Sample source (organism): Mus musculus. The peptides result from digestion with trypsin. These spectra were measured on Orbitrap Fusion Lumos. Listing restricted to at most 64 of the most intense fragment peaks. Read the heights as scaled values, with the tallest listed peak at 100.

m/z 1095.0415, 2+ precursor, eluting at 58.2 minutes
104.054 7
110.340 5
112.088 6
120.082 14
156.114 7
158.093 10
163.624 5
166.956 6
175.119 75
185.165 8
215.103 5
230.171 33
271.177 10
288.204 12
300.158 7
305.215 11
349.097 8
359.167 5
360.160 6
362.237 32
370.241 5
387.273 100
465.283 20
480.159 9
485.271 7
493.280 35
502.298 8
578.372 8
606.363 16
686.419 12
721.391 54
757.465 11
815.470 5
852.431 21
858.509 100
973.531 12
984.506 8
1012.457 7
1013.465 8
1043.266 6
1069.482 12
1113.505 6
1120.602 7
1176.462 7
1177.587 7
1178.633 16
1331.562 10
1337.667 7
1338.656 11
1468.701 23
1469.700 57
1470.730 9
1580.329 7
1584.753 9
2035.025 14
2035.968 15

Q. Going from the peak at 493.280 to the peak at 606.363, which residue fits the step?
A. Delta = 113.083; match: leucine or isoleucine (L/I) (residue mass 113.084).

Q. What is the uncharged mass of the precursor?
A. (m/z − 1.00728) × 2 = 2188.068 Da.

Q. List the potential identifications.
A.
  (tmtpro)-GMLDMC(cam)GFDTAALDVIR - very high, 99%

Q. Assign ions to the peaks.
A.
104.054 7 Imm-M
110.340 5 ?
112.088 6 Imm-R-NH3
120.082 14 Imm-F
156.114 7 ?
158.093 10 y1-NH3
163.624 5 ?
166.956 6 ?
175.119 75 y1
185.165 8 ?
215.103 5 internal-DV
230.171 33 ?
271.177 10 y2-NH3
288.204 12 y2
300.158 7 internal-ALD
305.215 11 intact tag
349.097 8 ?
359.167 5 ?
360.160 6 internal-MLD
362.237 32 b1
370.241 5 y3-NH3
387.273 100 y3
465.283 20 a2
480.159 9 internal-C(cam)GFD
485.271 7 y4-NH3
493.280 35 b2
502.298 8 y4
578.372 8 a3
606.363 16 b3
686.419 12 y6
721.391 54 b4
757.465 11 y7
815.470 5 ?
852.431 21 b5
858.509 100 y8
973.531 12 y9
984.506 8 ?
1012.457 7 b6
1013.465 8 b6 13C
1043.266 6 ?
1069.482 12 b7
1113.505 6 ?
1120.602 7 y10
1176.462 7 ?
1177.587 7 ?
1178.633 16 ?
1331.562 10 ?
1337.667 7 y12
1338.656 11 ?
1468.701 23 y13
1469.700 57 ?
1470.730 9 ?
1580.329 7 ?
1584.753 9 ?
2035.025 14 ?
2035.968 15 ?

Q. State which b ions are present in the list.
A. b1, b2, b3, b4, b5, b6 and b7.

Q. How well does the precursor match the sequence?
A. The m/z should be 1095.0398 in theory, so the error is +1.5 ppm.

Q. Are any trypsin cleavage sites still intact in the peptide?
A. No, none.